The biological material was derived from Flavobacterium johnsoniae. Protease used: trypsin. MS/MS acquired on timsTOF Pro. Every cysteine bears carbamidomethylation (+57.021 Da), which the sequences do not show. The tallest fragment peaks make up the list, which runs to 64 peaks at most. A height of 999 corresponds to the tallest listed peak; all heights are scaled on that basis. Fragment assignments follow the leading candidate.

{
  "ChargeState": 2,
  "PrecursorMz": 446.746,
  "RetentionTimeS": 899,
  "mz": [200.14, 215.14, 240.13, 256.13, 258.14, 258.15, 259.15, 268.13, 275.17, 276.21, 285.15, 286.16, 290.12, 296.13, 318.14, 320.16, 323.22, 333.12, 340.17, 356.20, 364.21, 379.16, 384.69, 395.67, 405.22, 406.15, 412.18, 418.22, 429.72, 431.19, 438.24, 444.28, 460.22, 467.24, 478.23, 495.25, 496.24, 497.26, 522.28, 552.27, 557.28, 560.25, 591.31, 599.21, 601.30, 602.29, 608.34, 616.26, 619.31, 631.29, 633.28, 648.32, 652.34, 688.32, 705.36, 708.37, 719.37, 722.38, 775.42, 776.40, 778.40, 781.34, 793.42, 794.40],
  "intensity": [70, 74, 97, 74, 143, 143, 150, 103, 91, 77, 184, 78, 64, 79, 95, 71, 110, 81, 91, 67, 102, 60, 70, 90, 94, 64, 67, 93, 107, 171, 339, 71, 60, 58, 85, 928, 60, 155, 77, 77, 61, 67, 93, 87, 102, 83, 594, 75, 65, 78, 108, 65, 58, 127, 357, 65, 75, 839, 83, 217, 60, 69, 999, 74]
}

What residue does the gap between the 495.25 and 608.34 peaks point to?
Gap of 113.09 observed, consistent with residue mass 113.08 for leucine or isoleucine (L/I).

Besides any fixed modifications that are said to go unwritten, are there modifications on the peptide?
The answer is no.

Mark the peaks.
275.17 = y2, 438.24 = y3, 495.25 = y4, 608.34 = y5, 722.38 = y6, 793.42 = y7, 285.15 = b3, 258.15 = y2-NH3, 478.23 = y4-NH3, 591.31 = y5-NH3, 705.36 = y6-NH3, 776.40 = y7-NH3, 268.13 = b3-NH3, 601.30 = b6-NH3

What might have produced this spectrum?
  VANLGYQK, confident

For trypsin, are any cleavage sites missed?
Zero.